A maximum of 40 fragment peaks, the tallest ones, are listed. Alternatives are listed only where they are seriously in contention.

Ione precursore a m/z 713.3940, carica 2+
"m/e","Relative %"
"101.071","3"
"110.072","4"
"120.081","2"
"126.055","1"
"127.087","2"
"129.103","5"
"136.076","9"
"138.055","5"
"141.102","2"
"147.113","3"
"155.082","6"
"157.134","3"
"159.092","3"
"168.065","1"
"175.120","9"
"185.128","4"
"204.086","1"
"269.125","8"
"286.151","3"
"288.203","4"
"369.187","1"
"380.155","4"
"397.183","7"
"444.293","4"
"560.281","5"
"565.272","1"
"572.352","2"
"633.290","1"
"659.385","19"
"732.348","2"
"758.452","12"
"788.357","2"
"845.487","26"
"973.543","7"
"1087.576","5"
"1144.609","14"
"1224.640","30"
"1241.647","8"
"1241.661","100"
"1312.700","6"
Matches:
1. LAPGNQSVSQGVLR - 0.99
Modified residues: none | Error: -0.1 ppm | Explained intensity: 79% | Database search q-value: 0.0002 | Species: Trypanosoma brucei | Residues whose order the peaks leave open: G4-N5, G11-V12
Assigned peaks: 1241.661 is y12+; 1224.640 is y12-NH3+; 845.487 is y8+; 659.385 is y6+; 1144.609 is y11+; 758.452 is y7+; 175.120 is y1+; 269.125 is internal PGN; 973.543 is y9+; 397.183 is internal PGNQ; 155.082 is internal PG; 1312.700 is y13+; 288.203 is y2+; 444.293 is y4+; 185.128 is b2+; 101.071 is imm. Q; 157.134 is a2+; 127.087 is internal PG-CO; 572.352 is y5+

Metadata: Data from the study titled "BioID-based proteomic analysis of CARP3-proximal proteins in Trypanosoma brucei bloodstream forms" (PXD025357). The sample analysed here came from Trypanosoma brucei. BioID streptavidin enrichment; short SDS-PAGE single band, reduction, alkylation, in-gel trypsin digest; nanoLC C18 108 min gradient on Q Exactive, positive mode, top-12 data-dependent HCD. Conditions of this sample: material: cells; time: bloodstream form. The proteins underwent trypsin digestion. Note that the instrument was Q Exactive. The peak lists were processed by MaxQuant, which moves fragments of known charge to their 1+ m/z.